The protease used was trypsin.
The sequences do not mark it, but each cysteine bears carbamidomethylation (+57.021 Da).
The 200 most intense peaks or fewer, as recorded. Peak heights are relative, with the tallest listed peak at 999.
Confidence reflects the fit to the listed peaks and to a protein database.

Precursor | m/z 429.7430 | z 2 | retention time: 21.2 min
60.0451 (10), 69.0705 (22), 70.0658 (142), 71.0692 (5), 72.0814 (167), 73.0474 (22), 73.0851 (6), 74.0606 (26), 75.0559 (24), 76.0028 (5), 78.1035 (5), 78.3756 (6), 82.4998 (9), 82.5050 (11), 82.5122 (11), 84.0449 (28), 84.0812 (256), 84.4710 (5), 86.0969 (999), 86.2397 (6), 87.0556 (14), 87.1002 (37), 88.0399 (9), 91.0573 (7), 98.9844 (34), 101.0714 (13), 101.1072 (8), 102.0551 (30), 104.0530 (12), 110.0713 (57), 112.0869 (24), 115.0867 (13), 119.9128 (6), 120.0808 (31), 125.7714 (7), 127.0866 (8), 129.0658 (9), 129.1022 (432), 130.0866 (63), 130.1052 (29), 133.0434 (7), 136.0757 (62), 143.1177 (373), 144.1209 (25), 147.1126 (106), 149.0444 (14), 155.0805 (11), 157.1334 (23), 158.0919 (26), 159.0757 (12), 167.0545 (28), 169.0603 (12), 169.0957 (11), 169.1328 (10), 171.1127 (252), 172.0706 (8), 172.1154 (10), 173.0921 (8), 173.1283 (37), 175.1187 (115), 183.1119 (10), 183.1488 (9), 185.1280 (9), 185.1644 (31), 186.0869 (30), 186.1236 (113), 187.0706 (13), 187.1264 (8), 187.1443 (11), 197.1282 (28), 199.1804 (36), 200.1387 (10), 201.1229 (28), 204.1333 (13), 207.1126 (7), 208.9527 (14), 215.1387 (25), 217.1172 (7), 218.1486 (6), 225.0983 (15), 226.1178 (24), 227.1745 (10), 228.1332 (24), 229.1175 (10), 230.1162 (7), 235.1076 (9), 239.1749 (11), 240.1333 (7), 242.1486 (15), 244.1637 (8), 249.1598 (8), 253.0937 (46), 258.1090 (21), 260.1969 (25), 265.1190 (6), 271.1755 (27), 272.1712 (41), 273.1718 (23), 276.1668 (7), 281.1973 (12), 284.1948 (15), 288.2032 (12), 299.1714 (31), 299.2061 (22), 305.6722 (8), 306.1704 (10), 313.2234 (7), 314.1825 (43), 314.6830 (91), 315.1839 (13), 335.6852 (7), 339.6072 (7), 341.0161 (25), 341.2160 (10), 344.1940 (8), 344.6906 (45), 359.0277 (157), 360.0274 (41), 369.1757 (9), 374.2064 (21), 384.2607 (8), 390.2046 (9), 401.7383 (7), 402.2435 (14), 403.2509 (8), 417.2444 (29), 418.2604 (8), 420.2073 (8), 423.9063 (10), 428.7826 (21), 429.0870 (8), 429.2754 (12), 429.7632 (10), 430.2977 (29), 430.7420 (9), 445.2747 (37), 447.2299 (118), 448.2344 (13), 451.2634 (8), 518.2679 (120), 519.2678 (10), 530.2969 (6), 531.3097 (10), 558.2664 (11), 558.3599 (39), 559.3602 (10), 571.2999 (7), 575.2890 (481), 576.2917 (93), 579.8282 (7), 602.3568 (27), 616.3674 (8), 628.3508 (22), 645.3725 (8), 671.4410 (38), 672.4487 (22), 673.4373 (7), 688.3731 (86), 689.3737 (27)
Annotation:
imm(T) 74.0606
imm(L/I) 86.0969
imm(N) 87.0556
imm(L/I)+i 87.1002
int(GA-CO) 101.0714
imm(R-NH3) 112.0869
int(GA) 129.0658
a2 143.1177
a2+i 144.1209
y1-NH3 158.0919
int(GT) 159.0757
b2 171.1127
b2+i 172.1154
y1 175.1187
int(GAG) 186.0869
int(II-CO) 199.1804
int(II) 227.1745
int(IGA) 242.1486
b3 284.1948
int(IGAG) 299.1714
a4 313.2234
y7-H2O^2 335.6852
b4 341.2160
y7^2 344.6906
y3 390.2046
y4 447.2299
y4+i 448.2344
b6-H2O 451.2634
y5 518.2679
y5+i 519.2678
y6-NH3 558.2664
y6 575.2890
y6+i 576.2917
y7 688.3731
y7+i 689.3737
Peptide: GIIGAGTNR
Match probability: 0.75
Alternatives: GLIGAGTNR, probability 0.20
I/L variants: identical fragment masses.